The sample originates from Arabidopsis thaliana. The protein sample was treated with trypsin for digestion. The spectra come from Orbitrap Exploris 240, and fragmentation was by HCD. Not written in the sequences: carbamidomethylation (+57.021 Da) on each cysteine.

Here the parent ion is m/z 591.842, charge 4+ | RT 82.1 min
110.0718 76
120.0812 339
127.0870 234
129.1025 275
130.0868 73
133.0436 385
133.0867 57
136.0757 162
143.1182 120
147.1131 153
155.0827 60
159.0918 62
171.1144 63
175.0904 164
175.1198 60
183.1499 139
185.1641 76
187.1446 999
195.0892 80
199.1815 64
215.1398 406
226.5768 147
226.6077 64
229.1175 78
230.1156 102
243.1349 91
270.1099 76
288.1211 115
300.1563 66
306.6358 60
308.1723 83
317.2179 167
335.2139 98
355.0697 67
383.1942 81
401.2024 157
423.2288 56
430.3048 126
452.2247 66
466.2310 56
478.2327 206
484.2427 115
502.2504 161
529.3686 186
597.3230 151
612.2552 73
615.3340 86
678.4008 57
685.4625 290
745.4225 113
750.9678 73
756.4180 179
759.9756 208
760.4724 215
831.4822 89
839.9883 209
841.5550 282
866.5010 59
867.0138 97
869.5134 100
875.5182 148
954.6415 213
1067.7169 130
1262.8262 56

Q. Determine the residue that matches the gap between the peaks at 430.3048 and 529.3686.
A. The difference is 99.0638, which corresponds to valine (V), residue mass 99.0684.

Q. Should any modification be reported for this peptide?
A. No modifications to list.

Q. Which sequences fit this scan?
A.
* TLADTLACGTVGHIIGVGVVLGLK - confident

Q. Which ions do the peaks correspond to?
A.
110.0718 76 immonium H
120.0812 339 unassigned
127.0870 234 unassigned
129.1025 275 y1-H2O
130.0868 73 y1-NH3
133.0436 385 immonium C(cam)
133.0867 57 unassigned
136.0757 162 unassigned
143.1182 120 internal IG-CO
147.1131 153 y1
155.0827 60 unassigned
159.0918 62 unassigned
171.1144 63 internal IG
175.0904 164 unassigned
175.1198 60 unassigned
183.1499 139 unassigned
185.1641 76 unassigned
187.1446 999 a2
195.0892 80 internal GH
199.1815 64 unassigned
215.1398 406 b2
226.5768 147 unassigned
226.6077 64 unassigned
229.1175 78 unassigned
230.1156 102 unassigned
243.1349 91 unassigned
270.1099 76 internal ADT-H2O
288.1211 115 internal ADT
300.1563 66 internal LAD
306.6358 60 unassigned
308.1723 83 internal GHI
317.2179 167 y3
335.2139 98 unassigned
355.0697 67 unassigned
383.1942 81 b4-H2O
401.2024 157 b4
423.2288 56 unassigned
430.3048 126 y4
452.2247 66 unassigned
466.2310 56 unassigned
478.2327 206 unassigned
484.2427 115 b5-H2O
502.2504 161 b5
529.3686 186 y5
597.3230 151 b6-H2O
612.2552 73 unassigned
615.3340 86 b6
678.4008 57 unassigned
685.4625 290 y7
745.4225 113 unassigned
750.9678 73 y16-H2O++
756.4180 179 unassigned
759.9756 208 y16++
760.4724 215 y16++ isotope
831.4822 89 y17-NH3++
839.9883 209 y17++
841.5550 282 y9
866.5010 59 y18-H2O++
867.0138 97 unassigned
869.5134 100 unassigned
875.5182 148 y18++
954.6415 213 y10
1067.7169 130 y11
1262.8262 56 unassigned

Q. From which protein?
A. Photosystem I reaction center subunit psaK, chloroplastic (PSAK, Q9SUI5), residues 102 to 125; number of other genes with the same peptide: 3.

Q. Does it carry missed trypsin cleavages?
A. The peptide contains none.

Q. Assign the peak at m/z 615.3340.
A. The annotation at m/z 615.3340 is b6, which stands for the first 6 residues (TLADTL), charge 1+.